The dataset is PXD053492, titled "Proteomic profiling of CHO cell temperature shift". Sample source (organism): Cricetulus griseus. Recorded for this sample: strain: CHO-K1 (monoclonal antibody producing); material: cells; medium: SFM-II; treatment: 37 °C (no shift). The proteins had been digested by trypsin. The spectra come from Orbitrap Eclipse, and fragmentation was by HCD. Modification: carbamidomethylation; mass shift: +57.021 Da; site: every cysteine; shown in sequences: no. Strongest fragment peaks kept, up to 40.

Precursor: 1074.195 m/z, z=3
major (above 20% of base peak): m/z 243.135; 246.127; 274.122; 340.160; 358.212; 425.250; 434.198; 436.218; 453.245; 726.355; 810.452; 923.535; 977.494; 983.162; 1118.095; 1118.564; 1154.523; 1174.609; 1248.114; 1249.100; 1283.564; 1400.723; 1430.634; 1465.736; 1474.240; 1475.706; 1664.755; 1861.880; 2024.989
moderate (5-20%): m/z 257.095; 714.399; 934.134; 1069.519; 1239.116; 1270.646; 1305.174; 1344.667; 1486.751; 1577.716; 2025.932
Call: LCPGGQLPFLLYGTEVHTDTNKIEEFLE - tentative
Precursor neutral mass: 3219.563 Da
Peak annotations: 243.135 = y2-H2O+ | 246.127 = a2+ | 274.122 = b2+ | 340.160 = internal PGGQ | 358.212 = internal LPF | 453.245 = internal PGGQL | 726.355 = b7+ | 983.162 = y26+++ | 1069.519 = y18++ | 1239.116 = y21-H2O++ | 1248.114 = y21++ | 1465.736 = y26-NH3++ | 1474.240 = y26++ | 1475.706 = y12+ | 1861.880 = y16+